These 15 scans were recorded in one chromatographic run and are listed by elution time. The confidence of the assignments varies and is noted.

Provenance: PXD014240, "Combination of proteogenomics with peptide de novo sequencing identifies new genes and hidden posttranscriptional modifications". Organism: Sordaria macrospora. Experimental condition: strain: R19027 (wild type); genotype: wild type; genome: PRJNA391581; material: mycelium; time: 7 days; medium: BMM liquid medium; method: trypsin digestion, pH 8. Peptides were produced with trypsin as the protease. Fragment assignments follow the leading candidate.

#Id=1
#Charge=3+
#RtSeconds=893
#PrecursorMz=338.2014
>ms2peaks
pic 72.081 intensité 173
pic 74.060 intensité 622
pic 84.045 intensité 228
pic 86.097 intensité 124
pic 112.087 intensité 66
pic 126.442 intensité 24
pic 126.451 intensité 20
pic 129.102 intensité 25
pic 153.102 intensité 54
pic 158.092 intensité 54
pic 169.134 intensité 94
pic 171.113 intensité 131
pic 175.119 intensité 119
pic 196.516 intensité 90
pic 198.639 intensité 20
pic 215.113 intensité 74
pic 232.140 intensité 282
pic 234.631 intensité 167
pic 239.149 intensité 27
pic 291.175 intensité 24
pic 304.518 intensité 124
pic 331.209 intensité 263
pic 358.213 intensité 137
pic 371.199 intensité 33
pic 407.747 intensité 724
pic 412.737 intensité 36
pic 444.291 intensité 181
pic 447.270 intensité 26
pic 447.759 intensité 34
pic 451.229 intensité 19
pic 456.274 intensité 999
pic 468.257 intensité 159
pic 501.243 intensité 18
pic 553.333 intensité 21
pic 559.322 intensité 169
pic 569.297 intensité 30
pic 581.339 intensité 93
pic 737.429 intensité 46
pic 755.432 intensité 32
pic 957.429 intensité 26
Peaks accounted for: y1 +R = 175.119 | y2 +G = 232.140 | y3 +V = 331.209 | y4 +I = 444.291 | y5 +D = 559.322 | y6 2+ +R = 358.213 | y7 2+ +V = 407.747 | y8 2+ +P = 456.274 | y8 3+ = 304.518 | b5 = 569.297 | y1-NH3 = 158.092 | y2-NH3 = 215.113 | y8-H2O 2+ = 447.270 | y8-NH3 2+ = 447.759 | a1 = 74.060 | a2 = 171.113 | PVRD internal = 468.257 | PVRDI internal = 581.339 | imm. V = 72.081 | imm. L/I = 86.097 | imm. R-NH3 = 112.087
Peptide matches:
1. TPVRDIVGR (0.99)
Cleavages seen: 8 of 8
Protein: FAD dependent oxidoreductase domain-containing protein (SMACR_02862, A0A8S8ZS38)

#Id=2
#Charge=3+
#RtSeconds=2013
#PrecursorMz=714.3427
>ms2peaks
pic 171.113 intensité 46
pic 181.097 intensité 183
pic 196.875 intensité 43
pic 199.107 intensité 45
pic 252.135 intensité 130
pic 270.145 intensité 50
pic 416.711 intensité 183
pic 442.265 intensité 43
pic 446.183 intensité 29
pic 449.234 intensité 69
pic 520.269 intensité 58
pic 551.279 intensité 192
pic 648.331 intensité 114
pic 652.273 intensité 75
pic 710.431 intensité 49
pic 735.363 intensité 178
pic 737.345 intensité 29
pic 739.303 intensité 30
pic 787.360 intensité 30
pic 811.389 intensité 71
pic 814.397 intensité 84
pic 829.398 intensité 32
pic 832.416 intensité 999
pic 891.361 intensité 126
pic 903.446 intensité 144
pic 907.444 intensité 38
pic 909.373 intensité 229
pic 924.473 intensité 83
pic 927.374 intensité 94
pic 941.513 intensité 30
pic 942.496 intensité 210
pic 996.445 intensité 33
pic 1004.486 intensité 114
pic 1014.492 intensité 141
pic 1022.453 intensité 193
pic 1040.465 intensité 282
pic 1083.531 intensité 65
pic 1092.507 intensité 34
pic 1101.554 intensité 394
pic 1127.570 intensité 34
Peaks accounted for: y4 = 449.234 | y5 +A = 520.269 | y7 +GA = 648.331 | y8 +S = 735.363 | y9 +P = 832.416 | y9 2+ = 416.711 | y10 +A = 903.446 | y12 +PT = 1101.554 | y12 2+ = 551.279 | b6 = 652.273 | b7 +S = 739.303 | b9 +ST = 927.374 | b10 +L = 1040.465 | y9-H2O = 814.397 | y12-H2O = 1083.531 | b9-H3PO4 = 829.398 | b9-H2O = 909.373 | b10-H3PO4 = 942.496 | b10-H2O = 1022.453 | PT-CO internal = 171.113 | PT-H2O internal = 181.097 | PT internal = 199.107 | PTA-H2O internal = 252.135 | PTA internal = 270.145
Peptide matches:
1. KGS(+79.97)IADSSTLPTAPSGAASQSK (0.85)
2. KGSIADS(+79.97)STLPTAPSGAASQSK (0.05)
The doubt is over which residue is modified.
Cleavages seen: 10 of 21
Protein: S-adenosylmethionine-dependent methyltransferase-like protein (SMACR_01917, A0A8S8ZDW9)

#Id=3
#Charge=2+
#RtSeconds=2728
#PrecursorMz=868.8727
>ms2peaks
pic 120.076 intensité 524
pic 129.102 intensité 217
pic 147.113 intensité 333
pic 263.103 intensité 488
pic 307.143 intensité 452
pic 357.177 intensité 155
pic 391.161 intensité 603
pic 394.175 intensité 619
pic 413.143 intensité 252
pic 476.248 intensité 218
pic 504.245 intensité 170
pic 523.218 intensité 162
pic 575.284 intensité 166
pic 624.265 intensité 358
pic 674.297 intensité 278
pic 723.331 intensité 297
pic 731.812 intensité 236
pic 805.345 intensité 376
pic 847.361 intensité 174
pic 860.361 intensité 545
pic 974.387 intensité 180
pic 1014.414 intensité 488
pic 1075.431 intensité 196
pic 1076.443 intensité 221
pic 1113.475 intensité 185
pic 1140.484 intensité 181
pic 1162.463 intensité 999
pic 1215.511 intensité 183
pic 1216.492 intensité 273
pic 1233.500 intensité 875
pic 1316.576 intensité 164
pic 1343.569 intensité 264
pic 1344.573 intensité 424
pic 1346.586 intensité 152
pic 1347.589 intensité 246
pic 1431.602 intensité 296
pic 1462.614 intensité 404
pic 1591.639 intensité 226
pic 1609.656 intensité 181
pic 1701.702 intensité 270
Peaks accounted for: y1 +K = 147.113 | y2 +C(+57.02) = 307.143 | y3 +S = 394.175 | y4 +E = 523.218 | y5 +T = 624.265 | y6 +V = 723.331 | y8 +ND(+21.98) = 974.387 | y9 +T = 1075.431 | y10 +S = 1162.463 | y11 +A = 1233.500 | y12 +L = 1346.586 | b4 = 391.161 | b5 +L = 504.245 | b6 +A = 575.284 | b10 = 1014.414 | b11 +V = 1113.475 | b13 +TE = 1343.569 | y1-H2O = 129.102 | a5 = 476.248 | precursor-NH3 2+ = 860.361 | FD internal = 263.103 | y9 isotope = 1076.443 | b13 isotope = 1344.573 | y12 isotope = 1347.589
Peptide matches:
1. GAFDLASTNDVTESC(+57.02)K, carrying a sodium ion in place of a proton (+21.982 Da) at an undetermined site (0.90)
Protein: Uncharacterized protein (SMACR_05542, A0A8S9A1P9)

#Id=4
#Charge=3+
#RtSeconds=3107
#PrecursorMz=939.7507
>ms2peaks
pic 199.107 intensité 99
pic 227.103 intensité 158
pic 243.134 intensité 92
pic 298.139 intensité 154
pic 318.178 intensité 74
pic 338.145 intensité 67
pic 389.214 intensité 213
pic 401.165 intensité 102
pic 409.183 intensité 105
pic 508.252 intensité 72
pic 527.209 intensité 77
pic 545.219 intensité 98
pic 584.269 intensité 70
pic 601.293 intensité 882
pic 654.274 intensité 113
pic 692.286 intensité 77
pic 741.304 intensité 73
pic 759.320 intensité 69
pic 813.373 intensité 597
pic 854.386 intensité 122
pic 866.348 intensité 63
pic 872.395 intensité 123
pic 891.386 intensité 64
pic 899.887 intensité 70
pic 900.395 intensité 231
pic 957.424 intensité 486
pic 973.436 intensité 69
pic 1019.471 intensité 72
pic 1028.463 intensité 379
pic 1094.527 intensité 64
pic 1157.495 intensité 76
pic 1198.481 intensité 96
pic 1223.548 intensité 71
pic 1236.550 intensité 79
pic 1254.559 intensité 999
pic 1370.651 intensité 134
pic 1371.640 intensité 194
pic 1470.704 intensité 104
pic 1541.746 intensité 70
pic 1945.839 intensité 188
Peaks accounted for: y3 +GNK = 318.178 | y4 +A = 389.214 | y6 +PD = 601.293 | y8 +PD = 813.373 | y9 +S = 900.395 | y10 +G = 957.424 | y11 +A = 1028.463 | y12 +E = 1157.495 | y13 +P = 1254.559 | y19 2+ = 899.887 | y20 +F = 1945.839 | y20 2+ = 973.436 | b2 +IE = 243.134 | b8 = 872.395 | b9 +F = 1019.471 | y6-NH3 = 584.269 | y13-H2O = 1236.550 | y19-NH3 2+ = 891.386 | b6-H2O = 654.274 | b8-H2O = 854.386 | PT internal = 199.107 | PE internal = 227.103 | PEA internal = 298.139 | PTSD internal = 401.165 | PTSDGS internal = 545.219
Peptide matches:
1. IEAN(+0.98)QDTVFPTSDGSPEAGSPDPDAGNK (0.60)
2. IEANQ(+0.98)DTVFPTSDGSPEAGSPDPDAGNK (0.25)
The doubt is over which residue is modified.
Protein: Peptidase A1 domain-containing protein (SMACR_07843, A0A8S8ZLD4)

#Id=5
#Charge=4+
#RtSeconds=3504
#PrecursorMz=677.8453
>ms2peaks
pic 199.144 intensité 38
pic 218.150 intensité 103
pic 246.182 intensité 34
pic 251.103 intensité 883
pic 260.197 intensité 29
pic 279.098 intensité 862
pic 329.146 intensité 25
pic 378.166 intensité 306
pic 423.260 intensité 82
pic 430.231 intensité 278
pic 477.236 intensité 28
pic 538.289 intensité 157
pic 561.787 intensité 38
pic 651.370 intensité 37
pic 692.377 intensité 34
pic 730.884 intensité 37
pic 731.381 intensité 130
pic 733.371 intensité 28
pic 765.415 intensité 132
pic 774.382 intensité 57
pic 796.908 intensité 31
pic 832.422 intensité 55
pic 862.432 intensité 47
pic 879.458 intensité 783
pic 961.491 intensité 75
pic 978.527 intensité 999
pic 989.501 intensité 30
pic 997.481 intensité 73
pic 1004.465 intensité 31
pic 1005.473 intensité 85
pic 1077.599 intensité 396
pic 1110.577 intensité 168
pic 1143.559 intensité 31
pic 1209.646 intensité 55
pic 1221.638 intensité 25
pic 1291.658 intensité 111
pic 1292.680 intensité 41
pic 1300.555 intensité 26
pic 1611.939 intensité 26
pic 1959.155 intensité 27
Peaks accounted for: y2 +AK = 218.150 | y4 +PD = 430.231 | y7 +GMI = 731.381 | y8 +T = 832.422 | y10 +GD = 1004.465 | b7 = 692.377 | b13 = 1291.658 | b10-NH3 = 989.501 | y10 isotope = 1005.473
Peptide matches:
1. KHAGQGITVNDVAPAMIGDTGMIPDAK at M+1 (0.85)
Cleavages seen: 7 of 26
Protein: Uncharacterized protein (SMACR_08180, A0A8S8ZIR6)

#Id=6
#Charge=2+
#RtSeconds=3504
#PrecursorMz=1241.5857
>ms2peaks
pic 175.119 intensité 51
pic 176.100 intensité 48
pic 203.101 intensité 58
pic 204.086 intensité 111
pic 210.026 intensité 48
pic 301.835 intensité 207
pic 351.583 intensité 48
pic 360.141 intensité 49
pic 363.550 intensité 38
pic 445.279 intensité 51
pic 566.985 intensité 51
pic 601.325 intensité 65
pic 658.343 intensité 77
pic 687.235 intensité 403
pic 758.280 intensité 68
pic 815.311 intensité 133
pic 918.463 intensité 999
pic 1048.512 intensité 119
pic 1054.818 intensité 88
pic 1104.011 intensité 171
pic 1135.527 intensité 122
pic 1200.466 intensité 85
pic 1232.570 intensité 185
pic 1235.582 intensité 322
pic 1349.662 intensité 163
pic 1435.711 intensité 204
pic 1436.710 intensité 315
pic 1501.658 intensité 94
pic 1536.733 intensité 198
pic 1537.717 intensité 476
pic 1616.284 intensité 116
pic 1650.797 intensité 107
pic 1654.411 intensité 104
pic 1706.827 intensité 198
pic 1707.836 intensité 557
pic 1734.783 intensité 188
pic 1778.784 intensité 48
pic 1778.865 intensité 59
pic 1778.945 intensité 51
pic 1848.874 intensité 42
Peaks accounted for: y1 +R = 175.119 | y5 = 601.325 | y6 +G = 658.343 | y8 +PY = 918.463 | y11 +TSE = 1235.582 | y13 +SL = 1435.711 | y14 +T = 1536.733 | y16 +GL = 1706.827 | b6-NH3 = 687.235 | b7-NH3 = 758.280 | b8-NH3 = 815.311 | precursor-NH3 2+ = 1232.570 | y13 isotope = 1436.710 | y16 isotope = 1707.836
Peptide matches:
1. QTC(+57.02)ENAAGLTSLTSEPYGPEVTR at M+1 (0.90)
Cleavages seen: 8 of 22
Protein: Uncharacterized protein (SMACR_03237, A0A8S8ZZ89)

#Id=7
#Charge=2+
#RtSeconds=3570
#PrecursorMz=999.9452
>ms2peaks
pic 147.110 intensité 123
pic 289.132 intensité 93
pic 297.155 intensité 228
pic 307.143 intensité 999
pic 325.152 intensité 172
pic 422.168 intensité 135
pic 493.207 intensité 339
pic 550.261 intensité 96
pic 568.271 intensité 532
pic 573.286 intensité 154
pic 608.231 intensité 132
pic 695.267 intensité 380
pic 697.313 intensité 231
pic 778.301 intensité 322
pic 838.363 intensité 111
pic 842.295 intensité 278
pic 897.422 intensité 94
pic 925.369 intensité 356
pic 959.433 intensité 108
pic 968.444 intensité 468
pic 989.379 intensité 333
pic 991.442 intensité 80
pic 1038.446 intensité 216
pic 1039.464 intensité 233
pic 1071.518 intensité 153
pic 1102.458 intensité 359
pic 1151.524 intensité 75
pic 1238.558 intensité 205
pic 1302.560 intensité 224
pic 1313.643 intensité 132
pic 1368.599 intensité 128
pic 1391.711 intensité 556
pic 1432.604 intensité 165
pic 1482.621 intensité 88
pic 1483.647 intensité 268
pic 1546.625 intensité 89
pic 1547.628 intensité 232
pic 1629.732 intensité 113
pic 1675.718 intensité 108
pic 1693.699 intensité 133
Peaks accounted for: y1 +K = 147.110 | y2 +C(+57.02) = 307.143 | y3 +D = 422.168 | y4 +A = 493.207 | y5 +D = 608.231 | y6 +S = 695.267 | y7 +M(+15.99) = 842.295 | y8 +F = 989.379 | y9 +L = 1102.458 | y11 +SI = 1302.560 | y13 +DE = 1546.625 | b4 = 325.152 | b6 +KD = 568.271 | b7 +E = 697.313 | b9 +SI = 897.422 | y2-H2O = 289.132 | y7-CH4SO = 778.301 | y8-CH4SO = 925.369 | y9-CH4SO = 1038.446 | b6-H2O = 550.261 | b16-NH3 = 1675.718 | b16-NH3 2+ = 838.363 | a4 = 297.155 | precursor-NH3 2+ = 991.442
Peptide matches:
1. AN(-17.03)GVKDESILFM(+15.99)SDADC(+57.02)K (0.70)

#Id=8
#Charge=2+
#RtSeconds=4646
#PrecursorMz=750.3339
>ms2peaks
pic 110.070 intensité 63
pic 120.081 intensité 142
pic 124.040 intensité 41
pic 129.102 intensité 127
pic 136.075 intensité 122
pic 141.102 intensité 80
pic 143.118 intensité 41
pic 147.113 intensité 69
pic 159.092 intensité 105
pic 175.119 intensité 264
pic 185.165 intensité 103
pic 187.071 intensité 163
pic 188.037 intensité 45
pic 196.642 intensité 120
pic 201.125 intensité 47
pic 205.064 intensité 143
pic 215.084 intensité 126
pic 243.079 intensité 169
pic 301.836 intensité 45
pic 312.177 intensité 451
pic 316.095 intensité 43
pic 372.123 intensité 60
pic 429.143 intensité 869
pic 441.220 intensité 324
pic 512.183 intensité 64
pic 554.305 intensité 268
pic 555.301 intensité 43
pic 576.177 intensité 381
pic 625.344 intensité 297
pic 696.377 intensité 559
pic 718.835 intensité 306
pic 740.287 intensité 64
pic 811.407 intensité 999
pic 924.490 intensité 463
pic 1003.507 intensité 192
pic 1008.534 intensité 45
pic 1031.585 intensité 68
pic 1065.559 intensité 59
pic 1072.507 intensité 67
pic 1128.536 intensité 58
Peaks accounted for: y1 +R = 175.119 | y2 +H = 312.177 | y3 +E = 441.220 | y4 +L = 554.305 | y5 +A = 625.344 | y6 +A = 696.377 | y7 +D = 811.407 | y8 +I = 924.490 | y10 +GM(+15.99) = 1128.536 | b2 +C(+39.99)V = 243.079 | b3 +E = 372.123 | b4 +G = 429.143 | b5 +M(+15.99) = 576.177 | b5-CH4SO = 512.183 | b7-CH4SO = 740.287 | a2 = 215.084 | EG internal = 187.071 | GM(+15.99) internal = 205.064 | imm. H = 110.070
Peptide matches:
1. C(+39.99)VEGM(+15.99)IDAALEHR (0.75)

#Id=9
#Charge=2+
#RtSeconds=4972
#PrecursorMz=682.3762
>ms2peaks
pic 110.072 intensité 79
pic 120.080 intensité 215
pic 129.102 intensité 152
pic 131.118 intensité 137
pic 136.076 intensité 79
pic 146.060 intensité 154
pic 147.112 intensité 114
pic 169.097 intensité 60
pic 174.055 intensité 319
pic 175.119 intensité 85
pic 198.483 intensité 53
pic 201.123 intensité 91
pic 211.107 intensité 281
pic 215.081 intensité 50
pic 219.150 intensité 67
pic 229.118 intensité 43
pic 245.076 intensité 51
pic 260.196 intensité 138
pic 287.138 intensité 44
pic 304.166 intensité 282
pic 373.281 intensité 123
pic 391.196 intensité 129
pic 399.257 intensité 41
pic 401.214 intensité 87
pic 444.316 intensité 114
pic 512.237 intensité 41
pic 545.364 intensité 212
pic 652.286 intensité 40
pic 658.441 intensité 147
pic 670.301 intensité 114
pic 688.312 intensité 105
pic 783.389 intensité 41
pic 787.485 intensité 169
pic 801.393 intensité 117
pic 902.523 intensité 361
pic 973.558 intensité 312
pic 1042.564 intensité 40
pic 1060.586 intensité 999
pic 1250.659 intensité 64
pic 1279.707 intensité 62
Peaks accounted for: y1 +K = 147.112 | y2 +L = 260.196 | y3 +L = 373.281 | y4 +A = 444.316 | y5 +T = 545.364 | y6 +I = 658.441 | y7 +E = 787.485 | y8 +D = 902.523 | y9 +A = 973.558 | y10 +S = 1060.586 | y11 +W(+3.99) = 1250.659 | b2 +LW(+3.99) = 304.166 | b3 +S = 391.196 | y1-H2O = 129.102 | y10-H2O = 1042.564 | DE internal = 245.076 | ITAL internal = 399.257
Peptide matches:
1. LW(+3.99)SADEITALLK (0.90)
Cleavages seen: 11 of 11
Protein: Proteasome subunit alpha type (SMACR_06967, A0A8S8ZLQ7)

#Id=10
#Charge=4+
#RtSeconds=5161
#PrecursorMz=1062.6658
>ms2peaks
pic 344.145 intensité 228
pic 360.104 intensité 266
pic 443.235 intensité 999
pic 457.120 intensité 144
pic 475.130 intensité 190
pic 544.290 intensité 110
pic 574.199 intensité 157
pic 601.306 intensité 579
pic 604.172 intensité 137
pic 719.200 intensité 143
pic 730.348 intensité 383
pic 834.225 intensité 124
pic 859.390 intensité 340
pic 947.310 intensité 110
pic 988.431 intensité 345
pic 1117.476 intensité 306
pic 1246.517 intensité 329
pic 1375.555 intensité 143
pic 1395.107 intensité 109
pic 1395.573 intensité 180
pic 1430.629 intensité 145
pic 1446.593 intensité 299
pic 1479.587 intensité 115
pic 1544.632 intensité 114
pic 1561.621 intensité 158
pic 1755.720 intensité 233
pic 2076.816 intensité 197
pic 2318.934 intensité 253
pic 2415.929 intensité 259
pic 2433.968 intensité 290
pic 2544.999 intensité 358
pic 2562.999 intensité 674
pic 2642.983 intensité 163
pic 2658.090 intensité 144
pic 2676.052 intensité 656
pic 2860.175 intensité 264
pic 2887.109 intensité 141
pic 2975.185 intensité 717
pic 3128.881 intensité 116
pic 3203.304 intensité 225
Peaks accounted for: y5 = 443.235 | y7 +GT = 601.306 | y8 +E = 730.348 | y9 +E = 859.390 | y10 +E = 988.431 | y11 +E = 1117.476 | y12 +E = 1246.517 | y13 +E = 1375.555 | y14 +A = 1446.593 | y15 +D = 1561.621 | y17 +GH = 1755.720 | y27 2+ = 1479.587 | b3 +VED = 344.145 | b5 +DD = 574.199 | b8 +EDE = 947.310 | y20-H3PO4 = 2076.816 | y22-H3PO4 = 2318.934 | y23-H3PO4 = 2433.968 | y24-H3PO4 = 2562.999 | y24-H2O = 2642.983 | EDD internal = 360.104 | EDDD internal = 475.130
Peptide matches:
1. VEDDDEDEDIDALIEDLES(+79.97)HDGHDAEEEEEEGTPGGGR (0.90)
Cleavages seen: 15 of 37
Protein: Plasma membrane ATPase (SMACR_02399, A0A8S8ZI81)

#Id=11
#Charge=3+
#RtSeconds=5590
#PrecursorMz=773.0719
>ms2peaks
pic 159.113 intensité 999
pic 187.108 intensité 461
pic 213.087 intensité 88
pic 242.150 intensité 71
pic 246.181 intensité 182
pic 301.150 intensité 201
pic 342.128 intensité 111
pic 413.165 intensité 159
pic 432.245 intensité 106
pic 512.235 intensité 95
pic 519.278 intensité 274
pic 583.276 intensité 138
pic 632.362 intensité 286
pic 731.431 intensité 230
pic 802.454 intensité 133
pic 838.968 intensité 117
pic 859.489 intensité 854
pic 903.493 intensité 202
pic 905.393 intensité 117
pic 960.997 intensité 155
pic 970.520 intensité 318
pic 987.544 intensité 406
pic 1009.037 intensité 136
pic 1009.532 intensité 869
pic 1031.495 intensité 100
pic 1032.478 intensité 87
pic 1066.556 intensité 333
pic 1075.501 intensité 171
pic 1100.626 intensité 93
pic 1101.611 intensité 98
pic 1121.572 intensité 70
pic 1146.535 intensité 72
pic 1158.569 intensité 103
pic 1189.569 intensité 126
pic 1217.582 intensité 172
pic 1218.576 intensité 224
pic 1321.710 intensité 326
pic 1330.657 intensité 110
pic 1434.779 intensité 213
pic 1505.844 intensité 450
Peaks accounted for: -
Peptide matches: none found

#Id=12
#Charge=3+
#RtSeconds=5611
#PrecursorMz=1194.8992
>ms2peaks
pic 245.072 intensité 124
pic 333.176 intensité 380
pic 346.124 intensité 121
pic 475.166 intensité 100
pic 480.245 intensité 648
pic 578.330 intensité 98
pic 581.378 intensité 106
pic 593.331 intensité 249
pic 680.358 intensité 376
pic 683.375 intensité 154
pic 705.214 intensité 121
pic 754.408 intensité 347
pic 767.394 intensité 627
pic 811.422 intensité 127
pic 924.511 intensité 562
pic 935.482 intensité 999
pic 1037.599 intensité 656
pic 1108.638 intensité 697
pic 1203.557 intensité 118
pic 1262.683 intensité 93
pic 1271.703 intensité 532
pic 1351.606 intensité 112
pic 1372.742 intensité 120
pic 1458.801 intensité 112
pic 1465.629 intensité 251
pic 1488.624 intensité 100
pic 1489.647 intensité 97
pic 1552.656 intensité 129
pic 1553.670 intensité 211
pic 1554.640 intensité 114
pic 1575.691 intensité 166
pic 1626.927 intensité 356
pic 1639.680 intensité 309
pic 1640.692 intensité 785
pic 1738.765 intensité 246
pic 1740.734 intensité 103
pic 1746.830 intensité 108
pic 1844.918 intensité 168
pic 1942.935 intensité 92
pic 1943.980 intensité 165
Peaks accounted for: y3 +DAK = 333.176 | y4 +F = 480.245 | y5 +I = 593.331 | y6 +S = 680.358 | y7 +S = 767.394 | y9 +PA = 935.482 | y12 +N(-17.03)GN = 1203.557 | y14 +DM(+15.99) = 1465.629 | y15 +S = 1552.656 | y16 +S = 1639.680 | y17 +V = 1738.765 | b7 = 683.375 | b8 +A = 754.408 | b9 +G = 811.422 | b10 +I = 924.511 | b11 +L = 1037.599 | b12 +A = 1108.638 | b13 +Y = 1271.703 | b14 +T = 1372.742 | b18 = 1844.918 | b19 +V = 1943.980 | y16-CH4SO = 1575.691 | TED internal = 346.124 | TEDE internal = 475.166 | y15 isotope = 1553.670
Peptide matches:
1. KASEGPLAGILAYTEDEVVSSDM(+15.99)N(-17.03)GNPASSIFDAK (0.35)
2. KASEGPLAGILAYTEDEVVSSDM(+15.99)NGN(-17.03)PASSIFDAK (0.35)
The doubt is over which residue is modified.

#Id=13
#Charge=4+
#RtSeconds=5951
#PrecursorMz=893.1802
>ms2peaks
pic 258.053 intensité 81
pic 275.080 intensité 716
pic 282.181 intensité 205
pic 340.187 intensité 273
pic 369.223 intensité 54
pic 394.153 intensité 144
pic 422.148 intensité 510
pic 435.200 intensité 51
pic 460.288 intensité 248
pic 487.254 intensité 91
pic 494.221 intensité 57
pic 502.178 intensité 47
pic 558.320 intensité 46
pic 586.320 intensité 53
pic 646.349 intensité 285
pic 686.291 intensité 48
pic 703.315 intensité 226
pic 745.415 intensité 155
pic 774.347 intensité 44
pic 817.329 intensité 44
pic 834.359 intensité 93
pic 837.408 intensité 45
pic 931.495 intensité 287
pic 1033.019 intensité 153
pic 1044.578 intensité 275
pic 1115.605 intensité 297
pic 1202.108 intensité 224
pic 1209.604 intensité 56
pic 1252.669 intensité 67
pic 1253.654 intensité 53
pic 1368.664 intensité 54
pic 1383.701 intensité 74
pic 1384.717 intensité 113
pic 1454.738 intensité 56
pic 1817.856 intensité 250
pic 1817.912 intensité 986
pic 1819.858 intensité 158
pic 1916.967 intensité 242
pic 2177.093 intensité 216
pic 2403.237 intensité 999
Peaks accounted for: y4 = 460.288 | y6 +AD = 646.349 | y7 +V = 745.415 | y8 +W = 931.495 | y9 +L = 1044.578 | y10 +A = 1115.605 | y10 2+ = 558.320 | y11 +H = 1252.669 | y12 +M = 1383.701 | y13 +A = 1454.738 | y16 +PEH = 1817.912 | y17 +V = 1916.967 | y19 +LF = 2177.093 | y21 +PE = 2403.237 | y21 2+ = 1202.108 | b2 +C(+57.02)N = 275.080 | b3 +F = 422.148 | b6 +PIA = 703.315 | b7 +M = 834.359 | b2-NH3 = 258.053 | b4-NH3 = 502.178 | b6-NH3 = 686.291 | b7-NH3 = 817.329 | a3 = 394.153 | PIA internal = 282.181 | PEL internal = 340.187 | PELF internal = 487.254 | PELFV internal = 586.320
Peptide matches:
1. C(+57.02)NFPIAMTC(+57.02)APELFVPEHAMHALWVADTALR at M+1 (0.99)
Cleavages seen: 17 of 30
Protein: Glycogen debranching enzyme (SMACR_01428, A0A8S8ZXT7)

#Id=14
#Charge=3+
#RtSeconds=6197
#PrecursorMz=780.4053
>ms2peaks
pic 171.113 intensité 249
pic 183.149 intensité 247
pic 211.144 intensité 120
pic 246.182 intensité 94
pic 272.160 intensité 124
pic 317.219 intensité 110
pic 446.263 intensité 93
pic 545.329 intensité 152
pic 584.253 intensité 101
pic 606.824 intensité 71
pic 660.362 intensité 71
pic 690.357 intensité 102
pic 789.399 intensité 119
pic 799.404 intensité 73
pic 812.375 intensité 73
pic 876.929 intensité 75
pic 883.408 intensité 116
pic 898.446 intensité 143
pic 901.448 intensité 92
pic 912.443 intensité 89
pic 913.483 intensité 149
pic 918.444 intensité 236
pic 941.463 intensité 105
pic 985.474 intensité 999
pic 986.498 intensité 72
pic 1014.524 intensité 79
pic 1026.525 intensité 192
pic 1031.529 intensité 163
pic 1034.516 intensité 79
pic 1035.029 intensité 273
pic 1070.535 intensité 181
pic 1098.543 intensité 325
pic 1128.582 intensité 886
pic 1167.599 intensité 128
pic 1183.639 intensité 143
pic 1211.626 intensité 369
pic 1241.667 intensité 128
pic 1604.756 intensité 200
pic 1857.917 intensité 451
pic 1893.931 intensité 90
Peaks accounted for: y2 +VK = 246.182 | y3 +A = 317.219 | y4 +E = 446.263 | y5 +V = 545.329 | y6 +D = 660.362 | y7 +E = 789.399 | y8 +E = 918.444 | y9 +L = 1031.529 | y10 +P = 1128.582 | y11 +L = 1241.667 | y14 +PD(+37.95)I = 1604.756 | y17 +GPV = 1857.917 | b2 +GI = 171.113 | b3 +T = 272.160 | b10 = 985.474 | b11 +I = 1098.543 | b12 +L = 1211.626 | b18 = 1893.931 | a12 = 1183.639 | PL-CO internal = 183.149 | PL internal = 211.144 | PLEED internal = 584.253
Peptide matches:
1. GITPLGPVPDILPLEEDVEAVK + a calcium ion in place of two protons (+37.947 Da) (site open) (0.90)
Protein: Glutathione S-transferase omega-like 2 (SMACR_01776, A0A8S9A670)

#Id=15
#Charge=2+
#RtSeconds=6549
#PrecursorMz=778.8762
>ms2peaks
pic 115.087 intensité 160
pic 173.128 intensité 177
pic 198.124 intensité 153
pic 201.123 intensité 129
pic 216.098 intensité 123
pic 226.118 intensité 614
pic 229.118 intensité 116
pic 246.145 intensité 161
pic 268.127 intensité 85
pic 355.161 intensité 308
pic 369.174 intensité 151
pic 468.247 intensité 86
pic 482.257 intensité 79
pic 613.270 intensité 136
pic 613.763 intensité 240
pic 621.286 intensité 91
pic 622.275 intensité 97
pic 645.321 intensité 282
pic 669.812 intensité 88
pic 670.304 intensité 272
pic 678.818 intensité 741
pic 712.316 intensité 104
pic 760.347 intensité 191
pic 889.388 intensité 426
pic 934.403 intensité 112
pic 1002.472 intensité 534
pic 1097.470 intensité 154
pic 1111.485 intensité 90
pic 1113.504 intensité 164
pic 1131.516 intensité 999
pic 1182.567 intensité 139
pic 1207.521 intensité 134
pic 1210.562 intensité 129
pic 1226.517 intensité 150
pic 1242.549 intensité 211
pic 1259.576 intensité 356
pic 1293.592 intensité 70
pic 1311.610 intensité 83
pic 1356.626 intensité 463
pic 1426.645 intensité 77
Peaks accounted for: y2 +NL = 246.145 | y6 = 760.347 | y7 +E = 889.388 | y8 +I = 1002.472 | y9 +E = 1131.516 | y10 +Q = 1259.576 | y11 +P = 1356.626 | b2 +LS = 201.123 | b8 = 934.403 | b9 +Y = 1097.470 | b10 +L = 1210.562 | b11 +T = 1311.610 | y2-NH3 = 229.118 | y9-H2O = 1113.504 | y10-NH3 = 1242.549 | b11-H2O = 1293.592 | a2 = 173.128 | a10 = 1182.567 | PQ-CO internal = 198.124 | TN internal = 216.098 | PQ internal = 226.118 | PQE internal = 355.161 | PQEI internal = 468.247
Peptide matches:
1. LSPQEIEDYLTNL plus a sodium ion in place of a proton (+21.982 Da), site not determined (0.90)
Protein: Proteasome subunit alpha type (SMACR_06755, A0A8S8ZT95)